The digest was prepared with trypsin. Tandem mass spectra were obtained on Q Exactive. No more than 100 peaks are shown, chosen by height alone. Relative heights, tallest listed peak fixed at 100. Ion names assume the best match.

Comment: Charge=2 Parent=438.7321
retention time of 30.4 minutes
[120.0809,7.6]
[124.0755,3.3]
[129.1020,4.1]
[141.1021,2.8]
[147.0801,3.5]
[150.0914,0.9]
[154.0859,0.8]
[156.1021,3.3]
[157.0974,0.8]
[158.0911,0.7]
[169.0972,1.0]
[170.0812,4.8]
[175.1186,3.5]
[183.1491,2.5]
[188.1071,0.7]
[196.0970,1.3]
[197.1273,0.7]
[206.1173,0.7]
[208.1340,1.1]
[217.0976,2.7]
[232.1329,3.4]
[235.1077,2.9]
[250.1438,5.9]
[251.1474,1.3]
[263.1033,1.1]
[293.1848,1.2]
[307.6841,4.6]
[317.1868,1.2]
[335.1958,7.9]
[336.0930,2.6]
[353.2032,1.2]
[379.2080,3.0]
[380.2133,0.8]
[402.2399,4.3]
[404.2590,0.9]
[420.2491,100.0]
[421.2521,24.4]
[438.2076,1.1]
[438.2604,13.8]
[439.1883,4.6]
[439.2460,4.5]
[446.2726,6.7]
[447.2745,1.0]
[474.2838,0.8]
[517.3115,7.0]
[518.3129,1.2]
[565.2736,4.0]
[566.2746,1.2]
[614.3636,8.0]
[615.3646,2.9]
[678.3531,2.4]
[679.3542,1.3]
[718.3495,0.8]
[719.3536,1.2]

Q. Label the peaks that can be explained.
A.
| m/z | ion |
|---|---|
| 175.1186 | y1+ |
| 446.2726 | y4+ |
| 517.3115 | y5+ |
| 614.3636 | y6+ |
| 307.6841 | y6++ |
| 263.1033 | b2+ |
| 158.0911 | y1-NH3+ |
| 235.1077 | a2+ |
| 120.0809 | immonium F |
| 447.2745 | y4+ 13C |
| 518.3129 | y5+ 13C |
| 615.3646 | y6+ 13C |

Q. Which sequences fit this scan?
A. FDPASLAR
Confidence: 0.98

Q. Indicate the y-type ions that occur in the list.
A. y1, y4, y5 and y6.